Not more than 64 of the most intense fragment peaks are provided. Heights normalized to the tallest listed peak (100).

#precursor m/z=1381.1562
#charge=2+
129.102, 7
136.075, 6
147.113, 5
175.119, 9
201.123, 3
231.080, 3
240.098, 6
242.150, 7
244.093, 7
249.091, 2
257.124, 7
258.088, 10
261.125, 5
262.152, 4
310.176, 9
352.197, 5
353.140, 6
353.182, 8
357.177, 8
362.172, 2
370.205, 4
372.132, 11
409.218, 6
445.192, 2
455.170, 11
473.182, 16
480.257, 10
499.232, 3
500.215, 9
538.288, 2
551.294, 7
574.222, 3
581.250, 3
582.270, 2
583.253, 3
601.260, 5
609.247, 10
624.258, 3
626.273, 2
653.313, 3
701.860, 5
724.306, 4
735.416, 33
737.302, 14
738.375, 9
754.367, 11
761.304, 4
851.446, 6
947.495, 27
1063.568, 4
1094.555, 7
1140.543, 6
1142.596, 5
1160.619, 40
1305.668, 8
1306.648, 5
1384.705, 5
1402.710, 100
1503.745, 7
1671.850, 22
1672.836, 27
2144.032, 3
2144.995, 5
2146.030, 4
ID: QQLM(+15.99)TPC(+57.02)NTPATPPNFPDALAAFSR (prob. 99%)
Mods: oxidation on M4 and carbamidomethylation on C7
Chemical formula: C120H185N33O38S2
Mass error: -0.8 ppm
Matched intensity: 59%
Order taken from the database: M4-T5, P6-T9, P10-T12, P14-N15, P17-D18, A19-L20
Fragment annotation:
mz,ion
175.119,y1
231.080,M(+15.99)T-18 internal
240.098,b2-17
242.150,QL internal
249.091,M(+15.99)T internal
257.124,b2
258.088,PC(+57.02) internal
261.125,LM(+15.99) internal
262.152,y2
352.197,b3-18
353.182,b3-17
362.172,LM(+15.99)T internal
370.205,b3
372.132,PC(+57.02)N internal
409.218,y3
473.182,TPC(+57.02)N internal
480.257,y4
499.232,b4-18
500.215,b4-17
551.294,y5
601.260,b5-17
701.860,y13^2
735.416,y7
947.495,y9
1094.555,y10
1305.668,y12
1384.705,y13-18
1402.710,y13
1671.850,y16
2144.032,y20

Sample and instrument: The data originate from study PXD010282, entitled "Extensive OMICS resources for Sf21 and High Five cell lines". The study covers Spodoptera frugiperda and Trichoplusia ni. Conditions of this sample: strain: Sf21; material: cells; extract: tryptic peptides, high pH reversed-phase prefractionated; method: MaxQuant Andromeda peak list, HCD FTMS. The proteins underwent trypsin digestion. Processing: isotope clusters collapsed and converted to charge 1; other peaks left as measured.